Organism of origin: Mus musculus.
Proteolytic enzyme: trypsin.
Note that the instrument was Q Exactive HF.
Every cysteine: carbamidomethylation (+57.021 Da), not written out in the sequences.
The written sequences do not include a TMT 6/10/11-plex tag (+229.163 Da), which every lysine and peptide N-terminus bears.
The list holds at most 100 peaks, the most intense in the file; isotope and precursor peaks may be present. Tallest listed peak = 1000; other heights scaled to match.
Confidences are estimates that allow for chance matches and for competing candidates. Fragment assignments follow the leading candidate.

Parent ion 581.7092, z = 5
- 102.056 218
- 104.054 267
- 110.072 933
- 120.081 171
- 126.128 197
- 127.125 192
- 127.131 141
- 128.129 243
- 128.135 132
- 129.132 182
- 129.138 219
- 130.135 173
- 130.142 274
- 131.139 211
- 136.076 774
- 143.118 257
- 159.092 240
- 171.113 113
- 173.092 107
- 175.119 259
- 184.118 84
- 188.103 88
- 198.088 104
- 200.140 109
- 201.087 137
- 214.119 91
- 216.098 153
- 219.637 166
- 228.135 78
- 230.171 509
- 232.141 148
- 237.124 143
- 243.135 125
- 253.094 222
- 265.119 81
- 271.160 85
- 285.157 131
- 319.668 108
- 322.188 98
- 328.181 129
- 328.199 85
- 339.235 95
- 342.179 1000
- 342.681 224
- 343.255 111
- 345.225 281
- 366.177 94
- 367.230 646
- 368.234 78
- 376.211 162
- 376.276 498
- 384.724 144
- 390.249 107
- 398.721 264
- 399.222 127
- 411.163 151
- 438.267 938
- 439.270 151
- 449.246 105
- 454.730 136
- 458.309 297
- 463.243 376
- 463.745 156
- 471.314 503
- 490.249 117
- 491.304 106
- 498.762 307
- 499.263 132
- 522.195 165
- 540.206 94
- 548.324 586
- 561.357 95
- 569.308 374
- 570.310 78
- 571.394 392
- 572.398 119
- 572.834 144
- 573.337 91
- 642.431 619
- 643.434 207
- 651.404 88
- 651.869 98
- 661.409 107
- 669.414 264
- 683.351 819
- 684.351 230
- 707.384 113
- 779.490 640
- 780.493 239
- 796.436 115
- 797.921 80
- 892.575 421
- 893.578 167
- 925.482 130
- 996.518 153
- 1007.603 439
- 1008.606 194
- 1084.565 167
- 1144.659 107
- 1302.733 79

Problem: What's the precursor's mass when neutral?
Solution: M = (m/z − 1.00728) × 5 = 2903.510 Da.

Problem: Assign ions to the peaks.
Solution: 102.056 imm. E; 104.054 imm. M; 110.072 imm. H; 126.128 reporter; 127.125 reporter; 127.131 reporter; 128.129 reporter; 128.135 reporter; 129.132 reporter; 129.138 reporter; 130.135 reporter; 130.142 reporter; 131.139 reporter; 136.076 imm. Y; 143.118 int AV-CO; 171.113 int AV; 173.092 int EA-CO; 175.119 y1; 184.118 b1^2; 188.103 int NT-CO; 198.088 int NT-H2O; 200.140 int NL-CO; 201.087 int EA; 214.119 int VN; 216.098 int NT; 219.637 b2^2; 228.135 int NL; 230.171 whole tag; 232.141 y2; 237.124 int TY-CO; 243.135 int LE; 253.094 int HD; 265.119 int TY; 285.157 b3^2; 322.188 int IHA; 328.199 y3-NH3; 339.235 a1; 342.179 b4^2; 342.681 b4^2 M+1; 345.225 y3; 366.177 int HDI; 367.230 b1; 368.234 b1 M+1; 390.249 y7^2; 398.721 b5^2; 399.222 b5^2 M+1; 411.163 int GTHD; 438.267 b2; 439.270 b2 M+1; 454.730 b6-NH3^2; 458.309 y4; 463.243 b6^2; 463.745 b6^2 M+1; 490.249 b7-NH3^2; 498.762 b7^2; 499.263 b7^2 M+1; 569.308 b3; 570.310 b3 M+1; 571.394 y5; 572.398 y5 M+1; 572.834 y10^2; 573.337 y10^2 M+1; 642.431 y6; 643.434 y6 M+1; 651.869 y12^2; 683.351 b4; 684.351 b4 M+1; 707.384 y13-H2O^2; 779.490 y7; 780.493 y7 M+1; 796.436 b5; 797.921 y14^2; 892.575 y8; 893.578 y8 M+1; 925.482 b6; 996.518 b7; 1007.603 y9; 1008.606 y9 M+1; 1144.659 y10; 1302.733 y12

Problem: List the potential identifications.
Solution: HAMNLEAVNTYEGTHDIHALILGR
Match probability: 99%
Close rivals: n/a
Another precursor seems to contribute: LQPTWNDLGDK, 3+, precursor 582.33. Ions: 376.276 y1; 471.314 b2; 491.304 y2; 548.324 y3; 661.409 y4; 669.414 b4; 1084.565 b7